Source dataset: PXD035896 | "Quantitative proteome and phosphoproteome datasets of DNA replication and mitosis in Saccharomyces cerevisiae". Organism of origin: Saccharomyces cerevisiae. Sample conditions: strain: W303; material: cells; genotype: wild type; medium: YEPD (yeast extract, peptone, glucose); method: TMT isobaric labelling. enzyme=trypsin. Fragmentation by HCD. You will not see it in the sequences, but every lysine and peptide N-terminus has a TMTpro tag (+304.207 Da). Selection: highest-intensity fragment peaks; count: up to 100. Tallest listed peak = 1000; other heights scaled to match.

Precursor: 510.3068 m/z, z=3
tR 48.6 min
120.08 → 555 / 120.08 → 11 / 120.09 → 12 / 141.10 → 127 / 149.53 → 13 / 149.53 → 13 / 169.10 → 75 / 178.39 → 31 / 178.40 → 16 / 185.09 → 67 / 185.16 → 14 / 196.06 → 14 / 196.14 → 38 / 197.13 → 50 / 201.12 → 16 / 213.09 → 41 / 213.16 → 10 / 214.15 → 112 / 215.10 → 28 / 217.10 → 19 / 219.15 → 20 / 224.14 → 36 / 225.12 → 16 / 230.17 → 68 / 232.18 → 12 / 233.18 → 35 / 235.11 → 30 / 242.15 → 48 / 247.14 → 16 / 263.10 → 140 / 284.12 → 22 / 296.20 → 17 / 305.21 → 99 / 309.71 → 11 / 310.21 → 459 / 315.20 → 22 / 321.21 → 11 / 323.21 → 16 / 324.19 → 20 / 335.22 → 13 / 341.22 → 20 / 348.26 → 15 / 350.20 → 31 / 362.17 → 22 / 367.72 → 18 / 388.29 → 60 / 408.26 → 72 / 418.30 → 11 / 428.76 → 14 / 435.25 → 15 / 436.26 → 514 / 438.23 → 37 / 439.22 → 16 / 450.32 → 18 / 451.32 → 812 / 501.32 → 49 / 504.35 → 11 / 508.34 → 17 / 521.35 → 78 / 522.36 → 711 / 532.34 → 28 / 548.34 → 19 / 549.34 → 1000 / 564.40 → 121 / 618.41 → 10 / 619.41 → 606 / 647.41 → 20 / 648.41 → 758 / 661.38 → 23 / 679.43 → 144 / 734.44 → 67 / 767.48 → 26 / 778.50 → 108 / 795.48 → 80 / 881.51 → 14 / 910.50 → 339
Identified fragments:
ion	m/z
y1 +K	451.32
y2 +A	522.36
y3 +P	619.41
y3^2	310.21
y4 +D	734.44
y4^2	367.72
y5 +F	881.51
b1 +M	436.26
b2 +L	549.34
b3 +V	648.41
b4 +F	795.48
b5 +D	910.50
y2-H2O	504.35
a1	408.26
a2	521.35
a4	767.48
int PA-CO	141.10
int PA	169.10
int DP-CO	185.09
int LV-CO	185.16
int DP	213.09
int LV	213.16
int VF-CO	219.15
int FD-CO	235.11
int VF	247.14
int FD	263.10
int DPA	284.12
int VFD	362.17
imm F	120.08
whole tag	305.21
Candidate: MLVFDPAK (confidence 0.99)
Mods: only the fixed ones; Monoisotopic mass: 1527.8980 Da; Precursor error: +0.4 ppm; Matched intensity: 82%; Backbone bonds with an ion: 7 of 7; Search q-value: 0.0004; Stretches of unproven order: none